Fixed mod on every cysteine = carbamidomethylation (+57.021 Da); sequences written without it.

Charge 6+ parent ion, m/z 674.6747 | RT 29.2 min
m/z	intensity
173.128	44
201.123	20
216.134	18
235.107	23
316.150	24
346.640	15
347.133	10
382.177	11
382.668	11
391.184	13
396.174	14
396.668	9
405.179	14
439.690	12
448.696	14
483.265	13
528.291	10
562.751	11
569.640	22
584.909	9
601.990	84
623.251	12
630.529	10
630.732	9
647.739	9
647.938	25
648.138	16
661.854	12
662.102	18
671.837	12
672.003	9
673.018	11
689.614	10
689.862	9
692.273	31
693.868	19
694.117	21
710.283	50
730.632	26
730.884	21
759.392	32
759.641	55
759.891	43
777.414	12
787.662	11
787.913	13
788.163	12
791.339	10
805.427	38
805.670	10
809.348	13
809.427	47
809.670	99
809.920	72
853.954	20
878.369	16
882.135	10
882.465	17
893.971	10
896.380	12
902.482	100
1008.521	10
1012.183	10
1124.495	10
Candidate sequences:
1. GAHGEGNSVSLDFQNSLVSKPDPPPSQNKPATFRPPNR (90%)
Modified residues: none; Molecular formula: C175H272N54O57; Calculated monoisotopic mass: 4042.0045 Da; Mass error: +0.0 ppm; Matched intensity: 52%; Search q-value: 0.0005; Precursor neutral mass: 4042.005 Da; Residues whose order the peaks leave open: G1-N7, F13-Q14, N15-L17, V18-K20, P21-D22, P25-K29, P30-R34, P35-R38
Peak labels:
  173.128 int SL-CO
  201.123 int SL
  216.134 int SK
  316.150 int SLD
  346.640 b8-H2O++
  347.133 b8-NH3++
  396.174 b9-H2O++
  396.668 b9-NH3++
  405.179 b9++
  439.690 b10-H2O++
  448.696 b10++
  483.265 y4+
  528.291 y9++
  562.751 b12++
  569.640 y15+++
  601.990 y16+++
  623.251 b7+
  671.837 precursor-NH3^6
  672.003 precursor-NH3^6 M+1
  692.273 b8-H2O+
  710.283 b8+
  777.414 y21+++
  791.339 b9-H2O+
  805.427 y14++
  809.348 b9+
  853.954 y15++
  878.369 b10-H2O+
  882.135 y24+++
  882.465 y24+++ M+1
  893.971 y16-NH3++
  896.380 b10+
  902.482 y16++
  1008.521 y18++
  1012.183 y27+++
  1124.495 b12+

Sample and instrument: For digestion, trypsin was used. Spectra were acquired by HCD fragmentation.